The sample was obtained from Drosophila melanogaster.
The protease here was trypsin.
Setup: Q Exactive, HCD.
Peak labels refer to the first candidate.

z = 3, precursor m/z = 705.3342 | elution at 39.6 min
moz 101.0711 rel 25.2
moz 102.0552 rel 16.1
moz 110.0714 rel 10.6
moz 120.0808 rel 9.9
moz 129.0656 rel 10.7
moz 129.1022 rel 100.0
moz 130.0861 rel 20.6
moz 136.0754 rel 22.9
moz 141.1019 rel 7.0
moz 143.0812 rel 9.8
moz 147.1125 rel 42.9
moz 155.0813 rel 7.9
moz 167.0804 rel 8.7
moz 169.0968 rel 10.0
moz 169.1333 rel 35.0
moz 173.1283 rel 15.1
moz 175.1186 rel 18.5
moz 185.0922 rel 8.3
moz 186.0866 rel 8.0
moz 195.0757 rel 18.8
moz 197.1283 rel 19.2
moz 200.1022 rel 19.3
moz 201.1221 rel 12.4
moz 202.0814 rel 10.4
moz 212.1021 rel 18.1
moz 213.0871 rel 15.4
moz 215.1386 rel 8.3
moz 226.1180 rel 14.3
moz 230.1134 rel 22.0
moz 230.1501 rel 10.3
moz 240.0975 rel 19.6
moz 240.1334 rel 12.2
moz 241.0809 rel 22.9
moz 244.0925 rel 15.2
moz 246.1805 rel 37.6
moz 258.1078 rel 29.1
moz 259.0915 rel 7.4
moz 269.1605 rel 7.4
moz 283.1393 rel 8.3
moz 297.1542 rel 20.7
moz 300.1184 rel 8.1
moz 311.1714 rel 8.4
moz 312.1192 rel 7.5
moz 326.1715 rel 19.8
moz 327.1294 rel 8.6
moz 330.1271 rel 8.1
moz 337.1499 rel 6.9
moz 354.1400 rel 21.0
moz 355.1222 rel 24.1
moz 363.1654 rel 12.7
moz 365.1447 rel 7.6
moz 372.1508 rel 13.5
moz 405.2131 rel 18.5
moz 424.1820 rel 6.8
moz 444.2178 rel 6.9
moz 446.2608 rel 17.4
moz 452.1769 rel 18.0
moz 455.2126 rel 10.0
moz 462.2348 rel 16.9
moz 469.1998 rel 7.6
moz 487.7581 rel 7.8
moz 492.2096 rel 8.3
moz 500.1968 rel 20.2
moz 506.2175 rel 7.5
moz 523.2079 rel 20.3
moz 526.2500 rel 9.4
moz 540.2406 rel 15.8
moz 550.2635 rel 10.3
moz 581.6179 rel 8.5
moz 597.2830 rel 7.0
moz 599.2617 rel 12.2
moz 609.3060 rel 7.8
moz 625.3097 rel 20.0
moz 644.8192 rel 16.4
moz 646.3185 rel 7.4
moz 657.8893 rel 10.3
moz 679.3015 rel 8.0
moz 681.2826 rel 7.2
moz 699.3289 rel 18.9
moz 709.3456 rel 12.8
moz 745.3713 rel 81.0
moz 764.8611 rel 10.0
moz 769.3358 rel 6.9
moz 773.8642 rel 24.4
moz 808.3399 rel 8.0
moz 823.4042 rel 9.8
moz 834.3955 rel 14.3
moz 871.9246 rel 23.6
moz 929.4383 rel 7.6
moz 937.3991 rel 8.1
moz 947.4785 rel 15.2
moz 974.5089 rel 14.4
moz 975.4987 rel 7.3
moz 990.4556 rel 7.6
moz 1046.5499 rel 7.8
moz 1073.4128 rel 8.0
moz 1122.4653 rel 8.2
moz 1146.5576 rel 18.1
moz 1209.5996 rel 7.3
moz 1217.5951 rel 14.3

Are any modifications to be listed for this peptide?
No modifications to list.

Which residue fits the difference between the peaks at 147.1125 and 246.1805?
The residue matching the gap of 99.0680 is valine (V), residue mass 99.0684.

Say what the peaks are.
y1 = 147.1125 | y2 = 246.1805 | y4 = 446.2608 | y7 = 745.3713 | y9 = 974.5089 | y9^2 = 487.7581 | y11 = 1146.5576 | y12 = 1217.5951 | y12^2 = 609.3060 | y13^2 = 644.8192 | y14^2 = 709.3456 | y15^2 = 773.8642 | y16^2 = 823.4042 | y17^2 = 871.9246 | y17^3 = 581.6179 | b2 = 258.1078 | b3 = 372.1508 | b4 = 469.1998 | y1-H2O = 129.1022 | y1-NH3 = 130.0861 | y15-H2O^2 = 764.8611 | b2-H2O = 240.0975 | b2-NH3 = 241.0809 | b3-H2O = 354.1400 | b3-NH3 = 355.1222 | b4-NH3 = 452.1769 | b5-H2O = 550.2635 | b6-H2O = 679.3015 | b7-H2O = 808.3399 | b11-H2O = 1122.4653 | a1 = 101.0711 | a2 = 230.1134 | p-H2O^3 = 699.3289 | int(AG) = 129.0656 | int(AA) = 143.0812 | int(PS-H2O) = 167.0804 | int(PV-CO) = 169.1333 | int(PS) = 185.0922 | int(PV) = 197.1283 | int(AAG) = 200.1022 | int(NP) = 212.1021 | int(TK) = 230.1501 | int(EN) = 244.0925 | int(EE) = 259.0915 | int(PSD) = 300.1184 | int(NPV) = 311.1714 | int(EEA-H2O) = 312.1192 | int(PVE) = 326.1715 | int(EEA) = 330.1271 | int(PVEE) = 455.2126 | int(PSDAE) = 500.1968 | int(PVEEA) = 526.2500 | int(PVEEAA) = 597.2830 | int(PSDAEV) = 599.2617 | imm E = 102.0552

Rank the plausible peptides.
QENPVEEAAGDTKPSDAEVK [very strong, 99%]